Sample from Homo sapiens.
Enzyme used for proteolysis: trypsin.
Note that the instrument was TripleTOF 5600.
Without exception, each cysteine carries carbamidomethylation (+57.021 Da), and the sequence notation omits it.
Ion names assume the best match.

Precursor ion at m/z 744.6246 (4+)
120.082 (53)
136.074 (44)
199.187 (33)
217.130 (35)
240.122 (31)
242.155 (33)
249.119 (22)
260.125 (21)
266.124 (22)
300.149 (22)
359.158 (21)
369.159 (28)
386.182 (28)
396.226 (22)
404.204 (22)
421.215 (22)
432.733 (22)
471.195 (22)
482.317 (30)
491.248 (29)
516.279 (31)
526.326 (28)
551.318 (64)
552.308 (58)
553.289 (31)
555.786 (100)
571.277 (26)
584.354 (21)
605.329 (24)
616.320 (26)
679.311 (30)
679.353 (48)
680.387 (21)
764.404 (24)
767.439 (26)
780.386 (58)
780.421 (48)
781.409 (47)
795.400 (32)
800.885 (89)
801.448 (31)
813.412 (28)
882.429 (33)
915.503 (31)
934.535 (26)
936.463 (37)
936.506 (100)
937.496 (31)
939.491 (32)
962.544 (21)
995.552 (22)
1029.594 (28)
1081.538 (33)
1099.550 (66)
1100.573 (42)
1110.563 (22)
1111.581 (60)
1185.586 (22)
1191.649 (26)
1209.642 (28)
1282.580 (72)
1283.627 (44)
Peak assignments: 516.279: y4 | 679.353: y5 | 780.386: y6 | 936.506: y8 | 1099.550: y9 | 995.552: b9 | 1110.563: b10 | 555.786: b10++ | 1209.642: b11 | 605.329: b11++ | 800.885: b14++ | 882.429: b15++ | 386.182: y3-NH3 | 1081.538: y9-H2O | 432.733: b8-H2O++ | 1191.649: b11-H2O | 120.082: immonium F | 136.074: immonium Y
Likeliest peptide: RGLSHPFSIDVFEDYIYGVTYINNR
ID confidence: fairly high
PTMs: none
Molecular formula: C137H199N35O40
Calculated mass: 2974.4614 Da
Share of listed intensity explained: 37%
Cleavages seen: 10 of 24
Protein: Prolow-density lipoprotein receptor-related protein 1 (LRP1, Q07954)
Neutral mass: 2974.469 Da
Order not fixed by the main ion series: R1-I9, F12-D14, G18-V19, I22-R25